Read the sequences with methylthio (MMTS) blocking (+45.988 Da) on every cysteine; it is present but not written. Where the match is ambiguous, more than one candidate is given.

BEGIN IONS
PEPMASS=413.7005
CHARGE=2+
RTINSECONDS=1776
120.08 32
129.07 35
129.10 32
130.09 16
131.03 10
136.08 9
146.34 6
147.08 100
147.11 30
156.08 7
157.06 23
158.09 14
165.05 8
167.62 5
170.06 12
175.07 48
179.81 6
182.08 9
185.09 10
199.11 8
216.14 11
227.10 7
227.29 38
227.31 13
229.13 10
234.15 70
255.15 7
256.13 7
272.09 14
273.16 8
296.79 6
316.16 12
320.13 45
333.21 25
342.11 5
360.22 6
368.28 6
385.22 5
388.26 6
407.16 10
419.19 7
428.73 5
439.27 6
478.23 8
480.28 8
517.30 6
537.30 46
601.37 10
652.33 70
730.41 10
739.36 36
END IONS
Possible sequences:
* SSDGFVSK (99%)
Mods: none | Chemical formula: C35H55N9O14 | Calculated monoisotopic mass: 825.3868 Da | Error: -0.5 ppm | Matched intensity: 66% | Backbone bonds with an ion: 7 of 7 | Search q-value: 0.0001 | Residues whose order the peaks leave open: none
Peak labels: 120.08 [imm F] | 129.10 [y1-H2O+] | 130.09 [y1-NH3+] | 147.08 [a2+] | 147.11 [y1+] | 157.06 [b2-H2O+] | 175.07 [b2+] | 216.14 [y2-H2O+] | 234.15 [y2+] | 272.09 [b3-H2O+] | 320.13 [internal-DGF] | 333.21 [y3+] | 407.16 [internal-SDGF] | 419.19 [internal-DGFV] | 480.28 [y4+] | 537.30 [y5+] | 652.33 [y6+] | 739.36 [y7+]

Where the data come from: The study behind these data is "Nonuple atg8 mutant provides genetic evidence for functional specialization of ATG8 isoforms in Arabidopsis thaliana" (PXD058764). Organism of origin: Arabidopsis thaliana. Experimental condition: strain: Col-0; material: seedlings, 7-day-old; extract: streptavidin pull-down of biotinylated proteins, on-bead trypsin digest. Protease for the digest: trypsin. These are HCD spectra acquired on Orbitrap Exploris 480.